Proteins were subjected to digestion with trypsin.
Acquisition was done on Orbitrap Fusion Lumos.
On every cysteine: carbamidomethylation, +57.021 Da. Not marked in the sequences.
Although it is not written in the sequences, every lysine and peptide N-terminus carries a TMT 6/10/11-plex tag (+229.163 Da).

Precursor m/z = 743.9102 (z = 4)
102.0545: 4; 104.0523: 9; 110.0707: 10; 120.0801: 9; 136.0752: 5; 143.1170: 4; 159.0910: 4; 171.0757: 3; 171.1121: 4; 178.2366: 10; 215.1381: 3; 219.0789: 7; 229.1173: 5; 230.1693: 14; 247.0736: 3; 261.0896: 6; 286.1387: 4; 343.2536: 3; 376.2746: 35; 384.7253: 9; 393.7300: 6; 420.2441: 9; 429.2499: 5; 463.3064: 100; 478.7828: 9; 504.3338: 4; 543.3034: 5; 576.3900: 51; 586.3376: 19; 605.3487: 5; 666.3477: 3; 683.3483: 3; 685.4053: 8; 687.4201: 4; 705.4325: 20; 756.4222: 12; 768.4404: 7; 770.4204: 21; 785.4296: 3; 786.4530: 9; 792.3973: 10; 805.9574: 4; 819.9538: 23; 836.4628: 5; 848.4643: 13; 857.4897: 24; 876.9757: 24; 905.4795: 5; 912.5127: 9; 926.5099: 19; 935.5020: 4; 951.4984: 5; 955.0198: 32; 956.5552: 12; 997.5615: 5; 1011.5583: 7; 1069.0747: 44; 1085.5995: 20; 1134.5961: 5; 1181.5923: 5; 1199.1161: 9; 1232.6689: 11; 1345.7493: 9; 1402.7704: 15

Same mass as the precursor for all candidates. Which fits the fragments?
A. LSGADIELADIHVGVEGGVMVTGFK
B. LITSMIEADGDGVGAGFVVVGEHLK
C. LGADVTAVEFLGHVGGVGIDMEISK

C, sequence LGADVTAVEFLGHVGGVGIDMEISK. Matched fragment ions of the b and y series: 4 for A, 2 for B and 25 for C.

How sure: 99%
Annotated peaks: {"y1": 376.2746, "y2": 463.3064, "y3": 576.3900, "y4": 705.4325, "y6": 951.4984, "b1": 343.2536, "b4": 586.3376, "b5": 685.4053, "b6": 786.4530, "b7": 857.4897, "b8": 956.5552, "b9": 1085.5995, "b10": 1232.6689, "b11": 1345.7493, "b12": 1402.7704, "b13 2+": 770.4204, "b14 2+": 819.9538, "b15 2+": 848.4643, "b16 2+": 876.9757, "b17 2+": 926.5099, "b18 2+": 955.0198, "b19 2+": 1011.5583, "b20 2+": 1069.0747, "b21 2+": 1134.5961, "b22 2+": 1199.1161, "y4-H2O": 687.4201, "y16-H2O 2+": 935.5020, "b6-H2O": 768.4404, "internal-AV-CO": 143.1170, "internal-AV": 171.1121, "internal-DM-CO": 219.0789, "internal-VE": 229.1173, "internal-DM": 247.0736, "internal-ME": 261.0896, "internal-ADV": 286.1387, "immonium E": 102.0545, "immonium M": 104.0523, "immonium H": 110.0707, "immonium F": 120.0801, "tag ion": 230.1693}